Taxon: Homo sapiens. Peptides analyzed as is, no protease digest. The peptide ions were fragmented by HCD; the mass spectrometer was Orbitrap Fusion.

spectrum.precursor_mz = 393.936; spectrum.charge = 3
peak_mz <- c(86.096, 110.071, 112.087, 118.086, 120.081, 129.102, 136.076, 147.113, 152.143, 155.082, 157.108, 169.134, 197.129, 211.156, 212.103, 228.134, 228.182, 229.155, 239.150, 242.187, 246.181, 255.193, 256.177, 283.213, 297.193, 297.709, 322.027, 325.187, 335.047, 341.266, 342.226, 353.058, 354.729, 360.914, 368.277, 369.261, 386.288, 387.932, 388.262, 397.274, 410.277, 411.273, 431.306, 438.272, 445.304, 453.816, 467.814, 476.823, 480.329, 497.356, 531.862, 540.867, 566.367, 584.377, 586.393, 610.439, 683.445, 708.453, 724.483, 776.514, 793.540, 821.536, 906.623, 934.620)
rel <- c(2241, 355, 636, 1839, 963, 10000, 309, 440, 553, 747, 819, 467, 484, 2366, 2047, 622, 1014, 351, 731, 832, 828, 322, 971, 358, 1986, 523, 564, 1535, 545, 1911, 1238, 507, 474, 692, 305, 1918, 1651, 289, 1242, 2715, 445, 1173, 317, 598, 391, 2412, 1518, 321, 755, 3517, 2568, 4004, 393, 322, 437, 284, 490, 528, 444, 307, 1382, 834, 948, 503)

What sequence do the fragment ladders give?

A precursor at m/z 393.936 with charge 3+ means a neutral mass of 1178.786 Da.

The y-ion series, read from the C-terminus, with a start of 19.018 (water plus a proton):
y1 118.086: +99.068 = V
y2 246.181: +128.095 = K
y 586.393: +340.212 = a gap, not read here
y 683.445: +97.052 = P
Remaining mass between the last y ion and MH+: 496.35 = a gap, not read here

The b series goes from the N-terminus, and its starting value is a proton (1.007):
b2 256.177: +255.170 = a gap that could be R + V
b3 369.261: +113.084 = L/I
b4 497.356: +128.095 = K
b 708.453: +211.097 = a gap that could be N + P
b 821.536: +113.083 = L/I
b 934.620: +113.084 = L/I
Between the last b ion and the whole peptide (MH+ - H2O): 227.16 = a gap that could be K + V

From b 708.453, y 586.393 and the neutral mass: 114.05 = a mass that would fit N, or G + G

So far the sequence reads (255.170 Da)LKP(114.05 Da)LLKV, with masses in place of the unread parts. L = Leu or Ile.

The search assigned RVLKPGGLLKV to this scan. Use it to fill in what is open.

255.170 = RV (calculated 255.170)
114.05 = GG (calculated 114.043)
Its calculated mass is 1178.786 Da, and the precursor gives 1178.786.

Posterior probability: 0.99
Fragment ions: 118.086 -> y1 | 246.181 -> y2 | 586.393 -> y6 | 683.445 -> y7 | 342.226 -> y7^2 | 256.177 -> b2 | 369.261 -> b3 | 497.356 -> b4 | 297.709 -> b5^2 | 708.453 -> b7 | 354.729 -> b7^2 | 821.536 -> b8 | 411.273 -> b8^2 | 934.620 -> b9 | 467.814 -> b9^2 | 531.862 -> b10^2 | 229.155 -> y2-NH3 | 239.150 -> b2-NH3 | 120.081 -> b2-NH3^2 | 480.329 -> b4-NH3 | 228.182 -> a2 | 341.266 -> a3 | 793.540 -> a8 | 906.623 -> a9 | 387.932 -> p-H2O^3 | 388.262 -> p-NH3^3 | 212.103 -> int(PGG) | 228.134 -> int(GGL) | 325.187 -> int(PGGL) | 438.272 -> int(PGGLL) | 566.367 -> int(PGGLLK) | 86.096 -> Imm-L/I | 112.087 -> Imm-R-NH3